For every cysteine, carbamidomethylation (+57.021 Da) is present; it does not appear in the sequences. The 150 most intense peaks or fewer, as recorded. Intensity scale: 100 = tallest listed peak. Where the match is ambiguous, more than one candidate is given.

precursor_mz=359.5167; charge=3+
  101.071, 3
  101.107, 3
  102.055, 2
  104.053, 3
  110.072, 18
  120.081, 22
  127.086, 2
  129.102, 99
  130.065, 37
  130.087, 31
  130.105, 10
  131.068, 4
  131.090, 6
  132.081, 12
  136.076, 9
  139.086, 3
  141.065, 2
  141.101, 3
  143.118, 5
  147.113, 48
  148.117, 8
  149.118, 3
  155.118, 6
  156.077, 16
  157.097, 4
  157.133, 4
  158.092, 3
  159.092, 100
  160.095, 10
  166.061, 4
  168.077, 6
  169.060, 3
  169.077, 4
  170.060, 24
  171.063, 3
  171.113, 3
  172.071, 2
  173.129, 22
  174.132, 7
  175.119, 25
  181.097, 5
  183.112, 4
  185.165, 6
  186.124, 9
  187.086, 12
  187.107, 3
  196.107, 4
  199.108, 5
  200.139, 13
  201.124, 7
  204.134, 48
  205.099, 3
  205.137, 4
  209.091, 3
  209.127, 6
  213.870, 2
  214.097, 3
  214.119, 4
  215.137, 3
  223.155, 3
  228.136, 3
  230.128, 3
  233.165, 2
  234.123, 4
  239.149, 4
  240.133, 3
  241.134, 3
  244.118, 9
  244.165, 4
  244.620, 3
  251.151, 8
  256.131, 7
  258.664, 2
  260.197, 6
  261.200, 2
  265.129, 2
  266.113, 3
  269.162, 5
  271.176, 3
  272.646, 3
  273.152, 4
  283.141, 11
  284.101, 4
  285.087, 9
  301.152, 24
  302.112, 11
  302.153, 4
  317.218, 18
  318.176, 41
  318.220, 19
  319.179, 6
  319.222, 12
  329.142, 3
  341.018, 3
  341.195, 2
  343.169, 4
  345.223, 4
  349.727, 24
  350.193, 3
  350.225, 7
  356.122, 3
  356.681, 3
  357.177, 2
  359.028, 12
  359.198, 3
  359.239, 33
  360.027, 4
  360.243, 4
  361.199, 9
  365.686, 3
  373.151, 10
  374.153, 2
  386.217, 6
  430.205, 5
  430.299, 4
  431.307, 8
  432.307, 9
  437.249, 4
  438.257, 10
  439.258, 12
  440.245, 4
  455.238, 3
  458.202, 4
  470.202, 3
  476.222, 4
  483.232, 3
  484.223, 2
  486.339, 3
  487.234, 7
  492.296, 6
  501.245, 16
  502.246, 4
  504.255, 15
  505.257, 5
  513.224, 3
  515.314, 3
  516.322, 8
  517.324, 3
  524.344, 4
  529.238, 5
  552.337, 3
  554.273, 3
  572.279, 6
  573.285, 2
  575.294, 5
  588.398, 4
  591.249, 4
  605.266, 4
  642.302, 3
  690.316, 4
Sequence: WATQGESGLK [35%]
Neutral mass: 1075.528 Da
Fragment ions:
| m/z | ion |
|---|---|
| 147.11 | y1 |
| 260.20 | y2 |
| 317.22 | y3 |
| 487.23 | b4 |
| 129.10 | y1-H2O |
| 130.09 | y1-NH3 |
| 470.20 | b4-NH3 |
| 230.13 | a2 |
| 101.07 | imm Q |
| 101.11 | imm K |
| 102.06 | imm E |
| 159.09 | imm W |
| 130.11 | y1-H2O M+1 |
| 131.09 | y1-NH3 M+1 |
| 148.12 | y1 M+1 |
| 160.10 | imm W M+1 |
| 261.20 | y2 M+1 |

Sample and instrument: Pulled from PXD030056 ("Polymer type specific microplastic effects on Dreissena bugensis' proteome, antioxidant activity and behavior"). This one is from Dreissena rostriformis bugensis. The sample: material: digestive gland. Digestion was done with trypsin. Instrument | Q Exactive HF-X.